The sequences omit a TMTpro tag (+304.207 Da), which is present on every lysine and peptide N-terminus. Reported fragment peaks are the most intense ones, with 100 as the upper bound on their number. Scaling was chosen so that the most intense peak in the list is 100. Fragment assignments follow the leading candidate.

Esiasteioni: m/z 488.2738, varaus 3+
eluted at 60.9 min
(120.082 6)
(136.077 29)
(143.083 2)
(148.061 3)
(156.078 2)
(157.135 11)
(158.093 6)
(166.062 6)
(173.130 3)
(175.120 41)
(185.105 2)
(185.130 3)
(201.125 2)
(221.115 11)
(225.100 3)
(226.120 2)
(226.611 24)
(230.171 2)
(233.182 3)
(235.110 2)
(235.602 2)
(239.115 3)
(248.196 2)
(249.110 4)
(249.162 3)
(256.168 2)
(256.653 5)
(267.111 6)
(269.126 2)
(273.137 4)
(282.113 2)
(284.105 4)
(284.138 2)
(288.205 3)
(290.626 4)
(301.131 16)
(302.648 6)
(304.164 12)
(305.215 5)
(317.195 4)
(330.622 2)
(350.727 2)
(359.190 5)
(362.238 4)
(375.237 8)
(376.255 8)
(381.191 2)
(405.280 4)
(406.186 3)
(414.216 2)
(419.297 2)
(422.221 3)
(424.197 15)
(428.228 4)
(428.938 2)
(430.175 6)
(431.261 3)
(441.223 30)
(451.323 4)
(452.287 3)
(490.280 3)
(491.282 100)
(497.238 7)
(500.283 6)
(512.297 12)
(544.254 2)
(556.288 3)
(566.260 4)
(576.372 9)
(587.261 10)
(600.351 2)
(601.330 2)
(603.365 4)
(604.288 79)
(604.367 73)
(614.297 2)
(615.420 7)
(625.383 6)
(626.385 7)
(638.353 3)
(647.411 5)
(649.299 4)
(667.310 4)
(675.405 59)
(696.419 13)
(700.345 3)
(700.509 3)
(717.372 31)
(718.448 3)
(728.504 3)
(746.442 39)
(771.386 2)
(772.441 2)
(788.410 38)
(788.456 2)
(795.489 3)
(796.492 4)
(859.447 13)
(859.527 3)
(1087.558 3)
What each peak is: 175.12: y(1) +R, 304.16: y(2) +E, 441.22: y(3) +H, 221.12: y(3)(2+), 604.29: y(4) +Y, 302.65: y(4)(2+), 717.37: y(5) +I, 359.19: y(5)(2+), 788.41: y(6) +A, 859.45: y(7) +A, 1087.56: y(9) +DL, 376.26: b(1) +A, 491.28: b(2) +D, 604.37: b(3) +L, 675.41: b(4) +A, 746.44: b(5) +A, 859.53: b(6) +I, 158.09: y(1)-17, 424.20: y(3)-17, 587.26: y(4)-17, 700.35: y(5)-17, 771.39: y(6)-17, 576.37: a(3), 647.41: a(4), 718.45: a(5), 143.08: AA internal, 157.14: LA-28 internal, 185.13: LA internal, 239.12: HE-28 internal, 256.17: LAA internal, 267.11: HE internal, 273.14: YH-28 internal, 301.13: YH internal, 414.22: IYH internal, 430.18: YHE internal, 136.08: imm. Y, 305.22: cleaved tag
Call: ADLAAIYHER (0.99)
PTMs: only the fixed ones
Elemental formula: C59[13C]7H104N16[15N]2O19
Source protein: Glycerophosphocholine cholinephosphodiesterase ENPP6 (Enpp6, Q8BGN3)
Residues: 182-191
Measured neutral mass: 1461.800 Da

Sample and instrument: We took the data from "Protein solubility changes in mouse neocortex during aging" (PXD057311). Organism of origin: Mus musculus. The study examines how protein solubility changes in mouse neocortex during aging, profiling the insoluble proteome (insolubilome) as a readout of proteostasis. Neocortex tissue fractions from mice of different ages were labelled with 18-plex TMT, pooled and fractionated, so every run contains all conditions. Conditions of this sample: run type: fraction series; material: neocortex; fraction: basic pH fraction 64. The sample was digested using trypsin. Instrument = Orbitrap Exploris 480; fragmentation = HCD.